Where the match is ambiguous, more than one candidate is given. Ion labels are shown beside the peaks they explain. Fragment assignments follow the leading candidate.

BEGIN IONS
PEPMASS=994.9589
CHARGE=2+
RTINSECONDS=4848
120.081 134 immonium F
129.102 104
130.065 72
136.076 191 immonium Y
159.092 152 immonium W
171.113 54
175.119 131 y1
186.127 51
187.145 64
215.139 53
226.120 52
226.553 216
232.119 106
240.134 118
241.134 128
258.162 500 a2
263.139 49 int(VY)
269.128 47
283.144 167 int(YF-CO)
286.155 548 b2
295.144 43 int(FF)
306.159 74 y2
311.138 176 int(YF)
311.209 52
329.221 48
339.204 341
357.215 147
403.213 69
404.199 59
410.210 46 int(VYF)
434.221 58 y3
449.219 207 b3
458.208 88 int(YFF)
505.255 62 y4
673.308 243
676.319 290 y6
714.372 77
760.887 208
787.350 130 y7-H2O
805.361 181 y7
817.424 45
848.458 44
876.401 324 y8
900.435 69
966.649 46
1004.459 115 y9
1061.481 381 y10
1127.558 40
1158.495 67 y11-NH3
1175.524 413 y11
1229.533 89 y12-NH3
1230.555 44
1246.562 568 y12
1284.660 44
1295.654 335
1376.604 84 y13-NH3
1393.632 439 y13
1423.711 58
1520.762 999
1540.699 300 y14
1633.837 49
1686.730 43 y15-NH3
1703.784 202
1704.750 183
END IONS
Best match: WVYFFANGQAEGNAQMR (secure)
Modified residues: none
Chemical formula: C90H125N25O25S
Monoisotopic mass: 1987.8999 Da
Error: +1.7 ppm
Matched intensity: 58%
Cleavages seen: 14 of 16
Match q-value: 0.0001
From protein: Pyruvate, phosphate dikinase (Ferpe_0884, H9UBV4)
Position in protein: 5-21
Organism: Fervidobacterium pennivorans
Neutral mass: 1987.903 Da
Residues whose order the peaks leave open: W1-V2, G12-N13
Probably co-isolated: GISVIPGAPANLINPPSGC[+57.0215]R (2+), giving b2 171.113, b4 357.215, y6 673.308, y8 900.435, y10 1127.558, y12 1295.654, y14 1423.711, y15 1520.762

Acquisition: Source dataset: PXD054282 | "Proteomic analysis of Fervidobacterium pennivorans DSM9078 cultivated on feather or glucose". The sample is from Fervidobacterium pennivorans DSM 9078. Experimental condition: strain: DSM 9078; genome: CP003260. Proteolysis was carried out with trypsin. The peptides were measured on Orbitrap Exploris 480.